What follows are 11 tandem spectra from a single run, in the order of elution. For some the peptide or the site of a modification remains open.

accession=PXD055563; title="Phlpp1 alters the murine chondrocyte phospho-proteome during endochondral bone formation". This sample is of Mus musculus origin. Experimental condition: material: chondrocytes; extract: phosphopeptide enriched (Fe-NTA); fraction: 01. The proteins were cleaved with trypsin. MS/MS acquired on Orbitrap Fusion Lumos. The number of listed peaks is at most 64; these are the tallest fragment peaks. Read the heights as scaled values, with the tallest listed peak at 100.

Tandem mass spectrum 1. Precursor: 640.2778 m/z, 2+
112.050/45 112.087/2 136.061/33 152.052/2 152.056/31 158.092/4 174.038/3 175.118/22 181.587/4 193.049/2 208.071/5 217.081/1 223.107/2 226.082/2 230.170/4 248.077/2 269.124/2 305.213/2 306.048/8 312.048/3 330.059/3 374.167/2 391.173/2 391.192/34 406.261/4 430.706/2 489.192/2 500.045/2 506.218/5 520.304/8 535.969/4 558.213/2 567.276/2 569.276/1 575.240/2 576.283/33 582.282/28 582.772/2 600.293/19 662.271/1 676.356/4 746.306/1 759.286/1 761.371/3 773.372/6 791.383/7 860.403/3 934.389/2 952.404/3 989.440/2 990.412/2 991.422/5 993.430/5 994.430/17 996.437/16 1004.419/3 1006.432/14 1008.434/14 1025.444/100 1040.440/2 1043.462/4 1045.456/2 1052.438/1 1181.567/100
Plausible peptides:
1) (+304.21)-TNSS(+79.97)DSER, 65%
2) (+304.21)-TNS(+79.97)SDSER, 25%
Measured neutral mass: 1278.541 Da
Peak annotations (first sequence): 112.087: immonium R-NH3; 158.092: y1-NH3; 175.118: y1; 305.213: tag ion; 374.167: y3-NH3; 391.192: y3; 406.261: b1; 489.192: y4-NH3; 506.218: y4; 520.304: b2; 575.240: y5-H3PO4; 662.271: y6-H3PO4; 676.356: b4-H3PO4; 791.383: b5-H3PO4

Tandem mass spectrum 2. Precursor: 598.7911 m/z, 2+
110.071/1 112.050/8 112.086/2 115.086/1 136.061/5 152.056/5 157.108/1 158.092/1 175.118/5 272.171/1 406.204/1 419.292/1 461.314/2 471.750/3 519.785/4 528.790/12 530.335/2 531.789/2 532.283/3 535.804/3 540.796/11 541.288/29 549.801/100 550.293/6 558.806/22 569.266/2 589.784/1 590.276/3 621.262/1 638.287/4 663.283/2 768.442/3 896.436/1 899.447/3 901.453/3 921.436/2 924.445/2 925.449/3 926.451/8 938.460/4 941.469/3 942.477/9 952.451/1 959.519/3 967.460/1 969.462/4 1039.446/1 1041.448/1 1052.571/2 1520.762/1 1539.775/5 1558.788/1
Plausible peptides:
1) (+304.21)-RS(+79.97)YSGSR, 98%
Mass error: +0.4 ppm
Share of listed intensity explained: 40%
Measured neutral mass: 1195.568 Da
Peak annotations: 112.086: immonium R-NH3; 157.108: y1-H2O; 158.092: y1-NH3; 175.118: y1; 406.204: y4; 461.314: b1; 530.335: b2-H3PO4; 549.801: precursor-H3PO4^2+; 569.266: y5; 589.784: precursor-H2O^2+; 590.276: precursor-NH3^2+; 638.287: y6-H3PO4

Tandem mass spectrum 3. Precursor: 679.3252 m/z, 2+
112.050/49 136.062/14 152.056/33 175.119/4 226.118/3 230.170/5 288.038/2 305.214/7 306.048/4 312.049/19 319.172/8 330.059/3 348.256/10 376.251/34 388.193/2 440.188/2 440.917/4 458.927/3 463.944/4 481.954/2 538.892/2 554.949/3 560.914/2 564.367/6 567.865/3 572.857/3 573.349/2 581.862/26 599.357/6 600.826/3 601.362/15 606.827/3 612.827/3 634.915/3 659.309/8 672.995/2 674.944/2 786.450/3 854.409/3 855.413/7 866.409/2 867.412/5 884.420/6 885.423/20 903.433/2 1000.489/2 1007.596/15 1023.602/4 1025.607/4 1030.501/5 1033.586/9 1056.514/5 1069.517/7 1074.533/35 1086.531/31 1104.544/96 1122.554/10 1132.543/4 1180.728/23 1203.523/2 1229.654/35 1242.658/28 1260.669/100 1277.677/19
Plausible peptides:
1) (+304.21)-APQPSSS(+79.97)GSR, 60%
2) (+304.21)-APQPS(+79.97)SSGSR, 15%
3) (+304.21)-APQPSS(+79.97)SGSR, 15%
Measured neutral mass: 1356.636 Da
Peak annotations (first sequence): 175.119: y1; 305.214: tag ion; 319.172: y3; 348.256: a1; 376.251: b1; 388.193: y4-H3PO4; 601.362: b3; 659.309: y7-H3PO4; 884.420: y9-H3PO4

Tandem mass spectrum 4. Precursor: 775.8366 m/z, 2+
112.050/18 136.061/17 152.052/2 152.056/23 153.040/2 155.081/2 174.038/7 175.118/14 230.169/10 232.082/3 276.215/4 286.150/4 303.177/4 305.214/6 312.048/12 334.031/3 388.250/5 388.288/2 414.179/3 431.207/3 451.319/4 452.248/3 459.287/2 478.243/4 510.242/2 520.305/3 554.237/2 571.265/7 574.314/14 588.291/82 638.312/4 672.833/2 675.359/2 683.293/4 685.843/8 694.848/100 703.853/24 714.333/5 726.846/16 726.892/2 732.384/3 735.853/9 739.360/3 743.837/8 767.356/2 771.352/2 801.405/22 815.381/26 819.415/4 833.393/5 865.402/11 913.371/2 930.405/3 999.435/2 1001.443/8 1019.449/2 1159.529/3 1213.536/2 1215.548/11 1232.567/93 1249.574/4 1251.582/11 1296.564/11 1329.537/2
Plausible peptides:
1) (+304.21)-M(+15.99)ADTGS(+79.97)PGMQR, 99%
Mass error: -0.3 ppm
Share of listed intensity explained: 33%
Measured neutral mass: 1549.659 Da
Peak annotations: 175.118: y1; 286.150: y2-NH3; 303.177: y2; 305.214: tag ion; 414.179: int PGMQ; 452.248: b1; 459.287: b2-CH4SO; 571.265: y5-NH3; 574.314: b3-CH4SO; 588.291: y5; 638.312: b3; 675.359: b4-CH4SO; 714.333: y7-H3PO4; 726.846: precursor-H3PO4^2+; 732.384: b5-CH4SO; 739.360: b4; 743.837: precursor-CH4SO^2+; 815.381: y8-H3PO4; 865.402: b6-H3PO4; 930.405: y9-H3PO4; 1001.443: y10-H3PO4

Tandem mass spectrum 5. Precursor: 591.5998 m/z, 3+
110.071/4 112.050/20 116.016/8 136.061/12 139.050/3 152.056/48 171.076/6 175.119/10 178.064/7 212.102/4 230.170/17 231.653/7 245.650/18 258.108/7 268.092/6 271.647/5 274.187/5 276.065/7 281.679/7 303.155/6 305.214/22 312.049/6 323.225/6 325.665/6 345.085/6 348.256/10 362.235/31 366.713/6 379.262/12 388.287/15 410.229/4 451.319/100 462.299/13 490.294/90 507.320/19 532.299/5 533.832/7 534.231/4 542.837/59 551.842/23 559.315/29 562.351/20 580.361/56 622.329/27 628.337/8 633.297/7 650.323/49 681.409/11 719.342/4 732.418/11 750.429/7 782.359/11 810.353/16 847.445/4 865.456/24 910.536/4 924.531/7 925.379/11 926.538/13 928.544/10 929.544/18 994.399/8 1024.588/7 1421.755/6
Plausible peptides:
1) (+304.21)-GQC(+57.02)C(+57.02)DS(+79.97)TEK(+304.21), 98%
Mass error: +0.5 ppm
Share of listed intensity explained: 51%
Measured neutral mass: 1771.778 Da
Peak annotations: 276.065: int C(+57.02)D; 281.679: y2-H2O^2+; 305.214: tag ion; 362.235: b1; 451.319: y1; 462.299: a2; 490.294: b2; 562.351: y2-H2O; 580.361: y2; 622.329: a3; 633.297: b3-NH3; 650.323: b3; 681.409: y3; 750.429: y4-H3PO4; 782.359: a4; 810.353: b4; 865.456: y5-H3PO4; 925.379: b5; 994.399: b6-H3PO4

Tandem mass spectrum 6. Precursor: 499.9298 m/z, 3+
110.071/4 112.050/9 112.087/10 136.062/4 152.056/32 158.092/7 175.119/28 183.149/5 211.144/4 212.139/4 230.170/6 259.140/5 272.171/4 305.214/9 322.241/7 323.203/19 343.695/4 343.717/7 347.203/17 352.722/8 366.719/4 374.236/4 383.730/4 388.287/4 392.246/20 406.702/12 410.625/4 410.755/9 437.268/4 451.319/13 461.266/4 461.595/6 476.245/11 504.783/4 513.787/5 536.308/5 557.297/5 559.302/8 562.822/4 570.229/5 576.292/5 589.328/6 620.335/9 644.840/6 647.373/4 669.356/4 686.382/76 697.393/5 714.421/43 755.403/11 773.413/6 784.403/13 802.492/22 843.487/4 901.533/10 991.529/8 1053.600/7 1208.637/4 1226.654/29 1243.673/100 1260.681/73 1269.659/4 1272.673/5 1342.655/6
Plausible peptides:
1) (+304.21)-SPRS(+79.97)PLEATR, 98%
Mass error: +0.2 ppm
Share of listed intensity explained: 39%
Measured neutral mass: 1496.768 Da
Peak annotations: 112.087: immonium R-NH3; 158.092: y1-NH3; 175.119: y1; 259.140: y2-NH3; 305.214: tag ion; 323.203: b3^2+; 343.695: y6^2+; 347.203: y3; 392.246: b1; 406.702: b4^2+; 476.245: y4; 504.783: y9-H3PO4^2+; 562.822: b8-H3PO4^2+; 576.292: b7^2+; 589.328: y5; 669.356: y6-NH3; 686.382: y6; 714.421: b4-H3PO4; 755.403: y7-H3PO4; 1053.600: b7-H3PO4

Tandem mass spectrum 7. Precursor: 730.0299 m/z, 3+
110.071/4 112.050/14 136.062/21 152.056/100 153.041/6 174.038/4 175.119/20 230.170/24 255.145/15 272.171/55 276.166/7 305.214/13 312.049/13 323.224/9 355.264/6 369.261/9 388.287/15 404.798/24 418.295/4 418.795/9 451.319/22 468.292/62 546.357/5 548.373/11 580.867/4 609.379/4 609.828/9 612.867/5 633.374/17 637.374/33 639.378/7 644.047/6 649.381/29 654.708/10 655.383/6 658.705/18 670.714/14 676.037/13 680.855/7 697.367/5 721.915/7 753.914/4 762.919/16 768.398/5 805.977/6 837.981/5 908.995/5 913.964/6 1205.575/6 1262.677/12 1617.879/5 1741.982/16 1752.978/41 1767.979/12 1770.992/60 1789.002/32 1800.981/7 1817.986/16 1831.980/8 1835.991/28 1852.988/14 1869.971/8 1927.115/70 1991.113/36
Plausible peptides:
1) (+304.21)-K(+304.21)VM(+15.99)TAS(+79.97)GSSS(+79.97)PVPR, 45%
2) (+304.21)-K(+304.21)VM(+15.99)T(+79.97)ASGSSS(+79.97)PVPR, 15%
3) (+304.21)-K(+304.21)VM(+15.99)TAS(+79.97)GSS(+79.97)SPVPR, 10%
4) (+304.21)-K(+304.21)VM(+15.99)TAS(+79.97)GS(+79.97)SSPVPR, 10%
5) none of these, 20%
Measured neutral mass: 2187.068 Da
Peak annotations (first sequence): 175.119: y1; 255.145: y2-NH3; 272.171: y2; 305.214: tag ion; 369.261: b1^2+; 418.795: b2^2+; 468.292: y4; 612.867: b6-H3PO4^2+; 697.367: precursor-H3PO4^3+; 768.398: y8-H3PO4

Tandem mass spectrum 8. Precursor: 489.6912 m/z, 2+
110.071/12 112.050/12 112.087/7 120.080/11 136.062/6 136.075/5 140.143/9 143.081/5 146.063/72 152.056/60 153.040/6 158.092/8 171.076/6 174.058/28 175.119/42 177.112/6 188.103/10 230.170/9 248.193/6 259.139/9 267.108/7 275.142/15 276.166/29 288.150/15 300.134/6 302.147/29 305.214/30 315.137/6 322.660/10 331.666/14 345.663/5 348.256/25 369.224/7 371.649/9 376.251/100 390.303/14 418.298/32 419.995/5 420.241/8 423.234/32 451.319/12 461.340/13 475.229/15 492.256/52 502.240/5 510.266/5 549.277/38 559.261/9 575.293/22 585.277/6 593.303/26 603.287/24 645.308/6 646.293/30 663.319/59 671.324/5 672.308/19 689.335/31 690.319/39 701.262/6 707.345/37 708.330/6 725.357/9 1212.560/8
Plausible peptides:
1) (+42.01)-MNTS(+79.97)FTR, 65%
2) (+42.01)-MNT(+79.97)SFTR, 30%
Measured neutral mass: 977.368 Da
Peak annotations (first sequence): 112.087: immonium R-NH3; 120.080: immonium F; 146.063: a1; 158.092: y1-NH3; 174.058: b1; 175.119: y1; 259.139: y2-NH3; 276.166: y2; 423.234: y3; 492.256: y4-H3PO4; 593.303: y5-H3PO4; 707.345: y6-H3PO4

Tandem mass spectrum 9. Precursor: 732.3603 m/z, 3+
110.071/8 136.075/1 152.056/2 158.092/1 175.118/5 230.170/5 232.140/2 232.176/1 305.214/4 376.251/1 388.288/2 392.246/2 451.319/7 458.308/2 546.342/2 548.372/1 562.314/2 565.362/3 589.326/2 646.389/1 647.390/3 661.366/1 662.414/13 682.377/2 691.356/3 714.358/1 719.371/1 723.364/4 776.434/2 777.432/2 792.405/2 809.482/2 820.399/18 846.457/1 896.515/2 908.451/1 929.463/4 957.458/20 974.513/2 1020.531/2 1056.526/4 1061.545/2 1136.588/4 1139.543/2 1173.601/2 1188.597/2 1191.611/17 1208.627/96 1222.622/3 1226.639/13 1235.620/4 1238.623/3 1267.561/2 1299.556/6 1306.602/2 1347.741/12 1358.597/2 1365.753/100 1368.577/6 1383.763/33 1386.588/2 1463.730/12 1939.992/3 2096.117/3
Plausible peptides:
1) (+304.21)-AGEEEHVY(+79.97)SFPNK(+304.21), 99%
Mass error: -0.1 ppm
Share of listed intensity explained: 24%
Measured neutral mass: 2194.059 Da
Peak annotations: 110.071: immonium H; 136.075: immonium Y; 305.214: tag ion; 376.251: b1; 451.319: y1; 562.314: b3; 565.362: y2; 662.414: y3; 691.356: b4; 792.405: a5; 809.482: y4; 820.399: b5; 896.515: y5; 929.463: a6; 957.458: b6; 1056.526: b7; 1139.543: y6; 1238.623: y7; 1299.556: b8; 1358.597: a9; 1368.577: b9-H2O; 1386.588: b9

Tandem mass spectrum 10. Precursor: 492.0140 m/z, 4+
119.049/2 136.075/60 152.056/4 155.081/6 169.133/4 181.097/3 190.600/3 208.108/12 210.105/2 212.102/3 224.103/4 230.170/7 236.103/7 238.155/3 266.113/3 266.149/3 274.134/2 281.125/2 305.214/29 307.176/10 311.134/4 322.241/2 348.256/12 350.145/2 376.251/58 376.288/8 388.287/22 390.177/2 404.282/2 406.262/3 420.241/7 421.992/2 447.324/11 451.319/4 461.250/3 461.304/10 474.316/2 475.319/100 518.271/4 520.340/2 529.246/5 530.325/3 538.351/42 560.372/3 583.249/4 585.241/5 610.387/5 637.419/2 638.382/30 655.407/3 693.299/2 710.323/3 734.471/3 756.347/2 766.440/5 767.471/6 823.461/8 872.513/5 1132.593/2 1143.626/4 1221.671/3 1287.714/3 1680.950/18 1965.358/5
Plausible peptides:
1) (+304.21)-AVYQGPGSS(+79.97)PVK(+304.21)S, 80%
2) (+304.21)-AVYQGPGS(+79.97)SPVK(+304.21)S, 20%
Measured neutral mass: 1964.027 Da
Peak annotations (first sequence): 136.075: immonium Y; 155.081: int GP; 212.102: int GPG; 305.214: tag ion; 348.256: a1; 376.251: b1; 447.324: a2; 475.319: b2; 520.340: y2-H2O; 538.351: y2; 610.387: a3; 637.419: y3; 638.382: b3; 734.471: y4; 766.440: b4; 823.461: b5

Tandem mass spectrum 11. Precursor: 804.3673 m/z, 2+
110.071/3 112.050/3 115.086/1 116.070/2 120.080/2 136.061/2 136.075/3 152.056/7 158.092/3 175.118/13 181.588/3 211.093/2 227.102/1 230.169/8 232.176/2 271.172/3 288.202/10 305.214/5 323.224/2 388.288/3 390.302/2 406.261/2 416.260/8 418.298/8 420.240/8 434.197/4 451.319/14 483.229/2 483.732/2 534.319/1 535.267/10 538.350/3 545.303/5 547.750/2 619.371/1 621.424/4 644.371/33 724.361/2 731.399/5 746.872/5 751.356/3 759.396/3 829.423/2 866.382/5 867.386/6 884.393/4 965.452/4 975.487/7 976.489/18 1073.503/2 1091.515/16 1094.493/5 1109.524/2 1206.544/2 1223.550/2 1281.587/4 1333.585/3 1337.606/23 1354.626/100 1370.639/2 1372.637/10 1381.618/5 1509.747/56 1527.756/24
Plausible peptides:
1) (+304.21)-DDFS(+79.97)DVEQLR, 99%
Mass error: -0.0 ppm
Share of listed intensity explained: 25%
Measured neutral mass: 1606.720 Da
Peak annotations: 120.080: immonium F; 158.092: y1-NH3; 175.118: y1; 288.202: y2; 305.214: tag ion; 416.260: y3; 420.240: b1; 535.267: b2; 545.303: y4; 644.371: y5; 751.356: b4-H3PO4; 759.396: y6; 866.382: b5-H3PO4; 965.452: b6-H3PO4; 975.487: y8-H3PO4; 1094.493: b7-H3PO4